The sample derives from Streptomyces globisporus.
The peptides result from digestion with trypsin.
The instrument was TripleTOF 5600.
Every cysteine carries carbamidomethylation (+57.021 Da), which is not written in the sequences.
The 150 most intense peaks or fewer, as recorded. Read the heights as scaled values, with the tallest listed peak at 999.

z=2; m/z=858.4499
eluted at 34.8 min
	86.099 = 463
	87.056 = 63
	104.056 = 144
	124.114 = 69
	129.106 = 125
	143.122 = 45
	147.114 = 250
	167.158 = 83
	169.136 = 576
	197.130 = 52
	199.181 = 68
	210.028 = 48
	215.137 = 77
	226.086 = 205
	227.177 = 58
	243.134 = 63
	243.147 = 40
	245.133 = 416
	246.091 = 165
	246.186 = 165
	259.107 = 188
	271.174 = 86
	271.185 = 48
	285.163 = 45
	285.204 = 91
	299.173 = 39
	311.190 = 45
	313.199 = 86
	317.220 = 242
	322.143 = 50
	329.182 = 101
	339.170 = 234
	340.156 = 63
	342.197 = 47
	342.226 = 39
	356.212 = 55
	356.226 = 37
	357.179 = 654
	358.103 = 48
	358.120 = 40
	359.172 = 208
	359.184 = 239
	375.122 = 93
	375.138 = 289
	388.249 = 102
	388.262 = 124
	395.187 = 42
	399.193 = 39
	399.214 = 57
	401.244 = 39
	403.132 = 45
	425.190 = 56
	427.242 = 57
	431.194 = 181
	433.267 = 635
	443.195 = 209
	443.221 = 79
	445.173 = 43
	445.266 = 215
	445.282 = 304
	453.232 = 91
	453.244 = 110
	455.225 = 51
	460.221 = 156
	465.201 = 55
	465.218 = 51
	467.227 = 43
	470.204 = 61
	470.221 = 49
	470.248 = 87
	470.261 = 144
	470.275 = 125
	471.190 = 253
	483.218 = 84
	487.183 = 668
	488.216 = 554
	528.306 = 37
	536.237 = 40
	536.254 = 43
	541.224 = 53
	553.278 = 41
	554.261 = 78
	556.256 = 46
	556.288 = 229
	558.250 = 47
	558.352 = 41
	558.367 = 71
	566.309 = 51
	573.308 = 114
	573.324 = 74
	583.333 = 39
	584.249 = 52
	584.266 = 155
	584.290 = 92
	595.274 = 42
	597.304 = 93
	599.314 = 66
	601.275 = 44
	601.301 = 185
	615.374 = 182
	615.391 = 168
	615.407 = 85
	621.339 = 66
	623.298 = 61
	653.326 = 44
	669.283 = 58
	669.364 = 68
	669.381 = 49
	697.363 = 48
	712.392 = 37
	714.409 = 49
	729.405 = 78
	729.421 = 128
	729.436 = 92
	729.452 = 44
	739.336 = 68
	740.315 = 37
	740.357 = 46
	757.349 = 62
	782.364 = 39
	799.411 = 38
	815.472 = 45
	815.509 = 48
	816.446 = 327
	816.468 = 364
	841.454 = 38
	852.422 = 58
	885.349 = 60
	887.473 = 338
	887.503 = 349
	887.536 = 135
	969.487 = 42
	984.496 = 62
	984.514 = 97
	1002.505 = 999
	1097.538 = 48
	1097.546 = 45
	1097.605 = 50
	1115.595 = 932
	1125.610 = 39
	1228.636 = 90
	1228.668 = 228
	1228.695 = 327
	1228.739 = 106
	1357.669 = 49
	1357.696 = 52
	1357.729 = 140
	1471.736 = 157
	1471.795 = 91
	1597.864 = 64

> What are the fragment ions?
147.114,y1
246.186,y2
317.220,y3
388.249,y4
445.282,y5
558.367,y6
615.374,y7
729.421,y8
816.468,y9
887.503,y10
1002.505,y11
1115.595,y12
1228.695,y13
1357.729,y14
1471.795,y15
245.133,b2
359.172,b3
488.216,b4
601.301,b5
712.392,y8-NH3
984.514,y11-H2O
1097.605,y12-H2O
470.204,b4-H2O
471.190,b4-NH3
584.266,b5-NH3
697.363,b6-NH3
969.487,b9-H2O
460.221,a4
573.308,a5
199.181,internal LL-CO
227.177,internal LL
243.134,internal EL
246.091,internal MN
259.107,internal SNG
299.173,internal GLGA
339.170,internal NEL-H2O
357.179,internal NEL
375.138,internal MNE
470.261,internal NELL
86.099,imm(L/I)
87.056,imm(N)
104.056,imm(M)

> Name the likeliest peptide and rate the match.
#1 LMNELLDASNGLGAAVK (confidence 99%)

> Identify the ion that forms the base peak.
The ion y11 gives the peak at m/z 1002.505; it corresponds to the last 11 residues (DASNGLGAAVK), charge 1+.

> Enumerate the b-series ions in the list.
b2, b3, b4 and b5.

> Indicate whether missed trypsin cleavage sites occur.
The peptide contains none.